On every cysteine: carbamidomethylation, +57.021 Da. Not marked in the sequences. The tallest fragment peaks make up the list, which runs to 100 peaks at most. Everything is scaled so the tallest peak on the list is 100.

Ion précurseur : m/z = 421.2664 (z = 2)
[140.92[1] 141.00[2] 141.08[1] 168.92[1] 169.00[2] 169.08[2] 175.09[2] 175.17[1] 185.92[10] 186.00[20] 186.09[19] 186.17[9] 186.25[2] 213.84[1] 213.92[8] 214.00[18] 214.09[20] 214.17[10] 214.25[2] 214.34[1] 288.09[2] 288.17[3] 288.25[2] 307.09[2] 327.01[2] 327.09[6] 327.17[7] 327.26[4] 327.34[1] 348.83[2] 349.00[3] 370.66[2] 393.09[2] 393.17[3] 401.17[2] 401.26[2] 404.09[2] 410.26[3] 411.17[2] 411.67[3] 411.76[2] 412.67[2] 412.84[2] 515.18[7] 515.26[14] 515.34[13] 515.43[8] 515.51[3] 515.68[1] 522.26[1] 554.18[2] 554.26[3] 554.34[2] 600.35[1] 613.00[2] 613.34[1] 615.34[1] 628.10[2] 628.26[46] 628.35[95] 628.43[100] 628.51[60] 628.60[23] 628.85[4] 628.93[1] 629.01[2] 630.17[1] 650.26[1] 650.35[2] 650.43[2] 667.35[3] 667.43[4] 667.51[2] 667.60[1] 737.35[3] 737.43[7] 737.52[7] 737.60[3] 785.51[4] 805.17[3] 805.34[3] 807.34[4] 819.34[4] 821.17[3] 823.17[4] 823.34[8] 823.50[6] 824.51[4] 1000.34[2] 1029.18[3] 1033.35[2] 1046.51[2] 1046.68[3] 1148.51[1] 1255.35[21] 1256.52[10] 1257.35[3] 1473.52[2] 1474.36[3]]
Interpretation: NVINLIR (95%)
Mods: none
Elemental formula: C37H68N12O10
Monoisotopic mass: 840.5181 Da
Precursor mass error: +0.1 ppm
Backbone bonds with an ion: 5 of 6
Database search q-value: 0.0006
Precursor neutral mass: 840.518 Da
Termini: one end was not made by the enzyme
Residues whose order the peaks leave open: N1-V2
Fragment annotation: [(175.09, "y1"), (288.17, "y2"), (401.26, "y3"), (515.26, "y4"), (628.43, "y5"), (214.09, "b2"), (327.17, "b3"), (554.26, "b5"), (667.43, "b6"), (186.00, "a2")]

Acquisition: The study's record names Mycoplasmoides genitalium G37 and Mycoplasma mycoides subsp. capri str. GM12. The sample: strain: JCVI-Syn3A; material: membrane-enriched cell fraction; genotype: synthetic minimal genome; medium: SP4 medium with 3 mg/mL maltose; time: stationary phase; extract: trypsin/Lys-C digest, C18 cleanup. Peptides were generated by digestion with trypsin. The instrument was LTQ Orbitrap Velos Pro. Fragment tolerance: 0.5 m/z.